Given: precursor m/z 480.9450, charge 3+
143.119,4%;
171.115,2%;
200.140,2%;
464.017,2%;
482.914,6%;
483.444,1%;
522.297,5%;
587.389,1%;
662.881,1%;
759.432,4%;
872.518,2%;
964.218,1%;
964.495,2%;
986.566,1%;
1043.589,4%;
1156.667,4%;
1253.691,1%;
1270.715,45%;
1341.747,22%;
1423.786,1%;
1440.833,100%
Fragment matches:
- a2, 143.119
- b2, 171.115
- y10(2+), 522.297
- y5, 587.389
- y7, 759.432
- y8, 872.518
- y9, 986.566
- y10, 1043.589
- y11, 1156.667
- y12-17, 1253.691
- y12, 1270.715
- y13, 1341.747
Peptide: VANLGNLGDKVNVK
Confidence: 99%
Mods: none; Intensity explained: 45%; Protein match: Large ribosomal subunit protein bL9 (rplI, C3KE70); Residues: 9-22; Measured neutral mass: 1439.813 Da

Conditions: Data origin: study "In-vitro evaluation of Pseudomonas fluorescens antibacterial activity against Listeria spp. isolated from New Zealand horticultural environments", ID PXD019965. Organism: Pseudomonas fluorescens. Digestion enzyme: trypsin. The measurements were made on TripleTOF 6600.